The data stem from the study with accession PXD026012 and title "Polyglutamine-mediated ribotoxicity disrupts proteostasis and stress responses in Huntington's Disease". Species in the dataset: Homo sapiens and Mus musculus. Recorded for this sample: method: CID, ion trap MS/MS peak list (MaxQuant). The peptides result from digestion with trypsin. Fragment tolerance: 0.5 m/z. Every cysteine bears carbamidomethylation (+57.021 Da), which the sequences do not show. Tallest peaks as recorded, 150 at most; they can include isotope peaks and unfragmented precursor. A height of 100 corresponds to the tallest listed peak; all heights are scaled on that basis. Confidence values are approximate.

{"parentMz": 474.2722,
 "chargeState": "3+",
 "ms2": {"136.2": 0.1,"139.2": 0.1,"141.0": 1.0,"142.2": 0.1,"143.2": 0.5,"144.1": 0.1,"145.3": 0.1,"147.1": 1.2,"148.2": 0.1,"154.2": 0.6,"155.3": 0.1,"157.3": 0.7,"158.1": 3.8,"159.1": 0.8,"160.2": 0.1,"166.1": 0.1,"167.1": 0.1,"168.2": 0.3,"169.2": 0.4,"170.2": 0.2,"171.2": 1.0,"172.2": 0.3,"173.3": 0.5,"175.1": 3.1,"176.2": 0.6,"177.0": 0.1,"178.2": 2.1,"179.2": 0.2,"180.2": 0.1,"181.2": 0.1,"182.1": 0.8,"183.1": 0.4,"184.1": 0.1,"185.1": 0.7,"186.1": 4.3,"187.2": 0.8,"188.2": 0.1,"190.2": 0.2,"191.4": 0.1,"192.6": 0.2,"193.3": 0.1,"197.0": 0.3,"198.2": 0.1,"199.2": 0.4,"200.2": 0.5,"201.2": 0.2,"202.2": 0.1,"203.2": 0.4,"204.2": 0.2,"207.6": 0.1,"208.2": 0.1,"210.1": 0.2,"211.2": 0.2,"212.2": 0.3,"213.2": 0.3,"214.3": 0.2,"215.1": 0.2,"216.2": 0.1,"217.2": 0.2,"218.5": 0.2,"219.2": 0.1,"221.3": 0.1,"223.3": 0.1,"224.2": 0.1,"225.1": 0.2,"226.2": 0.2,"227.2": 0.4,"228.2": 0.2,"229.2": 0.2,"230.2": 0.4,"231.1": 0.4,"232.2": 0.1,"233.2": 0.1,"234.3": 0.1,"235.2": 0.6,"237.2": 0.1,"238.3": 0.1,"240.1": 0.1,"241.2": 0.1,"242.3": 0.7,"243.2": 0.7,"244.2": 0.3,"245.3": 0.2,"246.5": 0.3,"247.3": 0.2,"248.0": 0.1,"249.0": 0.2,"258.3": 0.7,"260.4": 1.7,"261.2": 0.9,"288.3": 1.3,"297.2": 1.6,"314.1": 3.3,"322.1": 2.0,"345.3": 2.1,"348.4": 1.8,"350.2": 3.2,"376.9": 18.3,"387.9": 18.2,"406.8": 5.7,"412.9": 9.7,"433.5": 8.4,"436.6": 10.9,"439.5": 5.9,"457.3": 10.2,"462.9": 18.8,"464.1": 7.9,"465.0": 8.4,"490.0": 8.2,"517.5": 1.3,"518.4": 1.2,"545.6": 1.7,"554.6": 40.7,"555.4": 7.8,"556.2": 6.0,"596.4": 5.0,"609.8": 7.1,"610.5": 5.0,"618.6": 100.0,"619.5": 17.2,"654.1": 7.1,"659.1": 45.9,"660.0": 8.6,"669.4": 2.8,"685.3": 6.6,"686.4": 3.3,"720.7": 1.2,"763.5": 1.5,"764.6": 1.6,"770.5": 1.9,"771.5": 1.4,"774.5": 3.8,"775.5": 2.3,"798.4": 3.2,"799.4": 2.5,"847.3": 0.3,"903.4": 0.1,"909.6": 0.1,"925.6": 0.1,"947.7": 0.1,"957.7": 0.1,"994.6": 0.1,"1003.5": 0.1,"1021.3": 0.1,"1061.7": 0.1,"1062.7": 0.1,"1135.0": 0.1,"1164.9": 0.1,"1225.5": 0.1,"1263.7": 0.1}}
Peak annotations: 175.1 -> y1, 186.1 -> b2, 314.1 -> b3, 345.3 -> y3, 376.9 -> y7++, 433.5 -> y8++, 436.6 -> y12+++, 490.0 -> y9++, 554.6 -> y10++, 618.6 -> y11++, 654.1 -> y12++, 669.4 -> b6
Peptide call: NAQELLGPRPGLR
Reliability: 99%
Modifications: none; Formula: C61H105N21O18; Monoisotopic mass: 1419.7946 Da; Explained intensity: 44%; Source protein: Serine protease 56 (PRSS56, P0CW18); Protein positions: 410-422; Species: Homo sapiens